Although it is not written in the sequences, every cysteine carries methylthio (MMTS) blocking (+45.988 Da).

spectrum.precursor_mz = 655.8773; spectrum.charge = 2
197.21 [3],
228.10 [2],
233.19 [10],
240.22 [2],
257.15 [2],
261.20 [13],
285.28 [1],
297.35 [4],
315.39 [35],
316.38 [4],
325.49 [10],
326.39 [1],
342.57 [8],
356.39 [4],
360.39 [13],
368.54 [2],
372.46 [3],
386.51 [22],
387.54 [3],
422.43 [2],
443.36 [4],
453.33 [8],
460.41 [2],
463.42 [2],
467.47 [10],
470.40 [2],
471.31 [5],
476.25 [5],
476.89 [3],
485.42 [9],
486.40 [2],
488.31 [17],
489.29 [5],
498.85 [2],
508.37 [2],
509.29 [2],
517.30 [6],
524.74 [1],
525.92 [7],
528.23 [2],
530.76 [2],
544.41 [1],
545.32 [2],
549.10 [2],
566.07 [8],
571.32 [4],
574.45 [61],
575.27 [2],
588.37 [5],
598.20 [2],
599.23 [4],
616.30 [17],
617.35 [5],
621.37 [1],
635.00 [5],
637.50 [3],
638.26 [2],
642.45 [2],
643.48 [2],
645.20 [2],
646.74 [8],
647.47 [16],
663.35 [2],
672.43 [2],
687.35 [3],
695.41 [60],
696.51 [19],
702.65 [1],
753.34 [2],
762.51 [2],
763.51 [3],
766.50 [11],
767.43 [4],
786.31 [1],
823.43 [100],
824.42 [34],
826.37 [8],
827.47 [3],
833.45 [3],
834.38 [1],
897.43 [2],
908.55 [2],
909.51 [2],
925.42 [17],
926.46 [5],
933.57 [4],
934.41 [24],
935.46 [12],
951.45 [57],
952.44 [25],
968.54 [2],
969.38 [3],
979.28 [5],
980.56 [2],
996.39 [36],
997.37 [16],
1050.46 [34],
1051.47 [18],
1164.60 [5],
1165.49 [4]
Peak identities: {"315.39": "y3 +PAK", "386.51": "y4 +A", "485.42": "y5 +V", "695.41": "y7 +PI", "766.50": "y8 +A", "823.43": "y9 +G", "951.45": "y10 +Q", "1050.46": "y11 +V", "525.92": "y11++", "574.45": "y12++ +P", "261.20": "b2 +YP", "360.39": "b3 +V", "488.31": "b4 +Q", "616.30": "b6 +GA", "826.37": "b8 +PI", "925.42": "b9 +V", "996.39": "b10 +A", "1164.60": "b12 +PA", "933.57": "y10-H2O", "934.41": "y10-NH3", "471.31": "b4-NH3", "599.23": "b6-NH3", "233.19": "a2", "517.30": "a5", "646.74": "prec-H2O++", "387.54": "y4 isotope", "486.40": "y5 isotope", "489.29": "b4 isotope", "617.35": "b6 isotope", "696.51": "y7 isotope", "767.43": "y8 isotope", "824.42": "y9 isotope", "827.47": "b8 isotope", "926.46": "b9 isotope", "935.46": "y10-NH3 isotope", "952.44": "y10 isotope", "997.37": "b10 isotope", "1051.47": "y11 isotope", "1165.49": "b12 isotope"}
Candidate: YPVQGAPIVAPAK (secure)
Modified residues: none; Molecular formula: C62H99N15O16; Precursor mass error: +0.5 ppm; Bond coverage: 10 of 12; Protein match: Uncharacterized protein (BEMITA_LOCUS3597, A0A9P0EYA5); Protein's organism: Bemisia tabaci; Neutral mass: 1309.740 Da; Residues whose order the peaks leave open: P7-I8, P11-A12

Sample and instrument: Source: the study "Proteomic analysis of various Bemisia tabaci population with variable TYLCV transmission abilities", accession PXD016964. In terms of species, the sample is from Bemisia tabaci. The sample: material: whole adult insects; medium: cotton seedlings. The sample was digested using trypsin. Spectra from LTQ Orbitrap Velos. Fragment tolerance: 0.5 m/z.